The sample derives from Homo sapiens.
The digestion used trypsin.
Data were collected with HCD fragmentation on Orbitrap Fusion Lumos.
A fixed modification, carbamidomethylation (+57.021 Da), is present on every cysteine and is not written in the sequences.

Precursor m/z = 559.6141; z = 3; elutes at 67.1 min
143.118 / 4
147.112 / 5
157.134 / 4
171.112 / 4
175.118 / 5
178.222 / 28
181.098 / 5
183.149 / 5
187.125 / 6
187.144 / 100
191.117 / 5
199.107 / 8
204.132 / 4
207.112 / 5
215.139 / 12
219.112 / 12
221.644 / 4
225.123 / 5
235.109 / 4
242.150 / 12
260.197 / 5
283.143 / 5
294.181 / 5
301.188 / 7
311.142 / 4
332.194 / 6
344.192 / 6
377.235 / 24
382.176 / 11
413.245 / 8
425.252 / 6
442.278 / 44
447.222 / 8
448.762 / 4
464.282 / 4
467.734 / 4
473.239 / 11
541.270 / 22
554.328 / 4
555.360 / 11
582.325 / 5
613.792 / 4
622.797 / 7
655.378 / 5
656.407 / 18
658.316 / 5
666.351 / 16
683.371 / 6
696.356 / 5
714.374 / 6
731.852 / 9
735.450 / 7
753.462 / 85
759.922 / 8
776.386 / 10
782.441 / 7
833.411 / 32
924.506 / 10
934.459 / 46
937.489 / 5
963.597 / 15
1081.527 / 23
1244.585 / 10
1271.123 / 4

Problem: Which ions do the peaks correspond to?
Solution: 147.112 is y1+, 204.132 is y2+, 332.194 is y4+, 447.222 is y5+, 776.386 is y7+, 833.411 is y8+, 934.459 is y9+, 467.734 is y9++, 1081.527 is y10+, 541.270 is y10++, 1244.585 is y11+, 622.797 is y11++, 658.316 is y12++, 731.852 is y13++, 215.139 is b2+, 613.792 is y11-H2O++, 344.192 is b3-H2O+, 187.144 is a2+, 382.176 is FAY internal

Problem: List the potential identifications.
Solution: TIFAYFTGSK(gg)DAGGK (prob. 0.98)